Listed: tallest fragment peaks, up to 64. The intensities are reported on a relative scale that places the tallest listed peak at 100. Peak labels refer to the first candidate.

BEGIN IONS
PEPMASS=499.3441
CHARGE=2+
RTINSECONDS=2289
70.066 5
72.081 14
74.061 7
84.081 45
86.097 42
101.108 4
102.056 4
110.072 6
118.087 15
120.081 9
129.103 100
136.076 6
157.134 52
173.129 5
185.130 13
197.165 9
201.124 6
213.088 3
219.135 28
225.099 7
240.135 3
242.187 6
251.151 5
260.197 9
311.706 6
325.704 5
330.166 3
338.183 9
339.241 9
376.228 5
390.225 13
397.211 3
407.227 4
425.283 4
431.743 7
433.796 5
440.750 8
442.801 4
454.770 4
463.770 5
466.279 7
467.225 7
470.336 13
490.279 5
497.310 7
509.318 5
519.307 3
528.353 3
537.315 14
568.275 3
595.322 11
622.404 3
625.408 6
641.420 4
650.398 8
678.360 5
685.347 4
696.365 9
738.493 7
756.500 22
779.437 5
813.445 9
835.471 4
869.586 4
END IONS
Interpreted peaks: 84.081 is immonium K-NH3, 86.097 is immonium L/I, 756.500 is y7, 470.336 is y4, 260.197 is y2, 74.061 is immonium T, 738.493 is b7, 242.187 is b2, 625.408 is b6, 433.796 is b8²⁺, 70.066 is immonium P, 101.108 is a1, 869.586 is y8, 425.283 is b8-NH3²⁺, 528.353 is b5
Sequence: KITGKPIKL
Reliability: high
Modified residues: none
Calculated monoisotopic mass: 996.6696 Da
Error: +4.1 ppm
Share of listed intensity explained: 27%
Bonds covered: 6 of 8
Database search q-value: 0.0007
Observed mass: 996.674 Da

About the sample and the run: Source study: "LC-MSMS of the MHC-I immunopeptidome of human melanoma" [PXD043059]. This one is from Homo sapiens. Sample details: extract: MHC class I immunoprecipitated peptides. The workflow contained no protease digestion step. Instrument | orbitrap.